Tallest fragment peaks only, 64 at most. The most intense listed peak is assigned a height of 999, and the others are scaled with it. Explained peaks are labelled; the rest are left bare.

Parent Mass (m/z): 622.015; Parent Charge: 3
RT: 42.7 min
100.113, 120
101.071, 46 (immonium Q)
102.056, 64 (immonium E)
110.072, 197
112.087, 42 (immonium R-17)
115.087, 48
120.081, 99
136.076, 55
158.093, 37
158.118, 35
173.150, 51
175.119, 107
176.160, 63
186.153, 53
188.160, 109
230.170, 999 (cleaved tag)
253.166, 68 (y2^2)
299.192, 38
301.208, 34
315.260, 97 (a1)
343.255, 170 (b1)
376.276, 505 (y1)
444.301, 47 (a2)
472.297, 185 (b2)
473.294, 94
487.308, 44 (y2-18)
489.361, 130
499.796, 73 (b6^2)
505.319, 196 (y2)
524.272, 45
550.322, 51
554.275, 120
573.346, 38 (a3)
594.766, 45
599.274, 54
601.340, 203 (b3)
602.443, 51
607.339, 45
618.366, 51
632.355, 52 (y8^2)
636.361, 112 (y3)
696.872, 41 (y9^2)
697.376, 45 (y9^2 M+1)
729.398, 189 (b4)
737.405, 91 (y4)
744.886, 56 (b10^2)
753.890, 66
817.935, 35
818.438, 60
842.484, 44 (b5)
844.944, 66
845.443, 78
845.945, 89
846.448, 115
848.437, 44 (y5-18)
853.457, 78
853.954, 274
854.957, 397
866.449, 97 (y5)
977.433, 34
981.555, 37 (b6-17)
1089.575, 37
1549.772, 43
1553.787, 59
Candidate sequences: {"[TMT6plex]-LEEQLRETMEK[TMT6plex]": 0.99}
Modifications: a TMT 6/10/11-plex tag on the N-terminus and a TMT 6/10/11-plex tag on K11; Formula: C74[13C]8H140N18[15N]2O26S; Calculated mass: 1863.0177 Da; Matched intensity: 53%; Backbone bonds with an ion: 10 of 10; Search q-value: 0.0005; From protein: GrpE protein homolog 1, mitochondrial (Grpel1, Q99LP6); Protein positions: 67-77; Observed mass: 1863.023 Da

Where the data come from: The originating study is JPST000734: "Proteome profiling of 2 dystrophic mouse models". The sample comes from Mus musculus. Sample details: strain: C57BL/6 background; material: tibialis anterior muscle; health: mixed: healthy and Duchenne muscular dystrophy models; multiplexed genotypes: wild type, mdx, mdx52 (3 mice each); fraction: IEF fraction 47. Digestion was done with trypsin. The peptide ions were fragmented by HCD; the mass spectrometer was Q Exactive.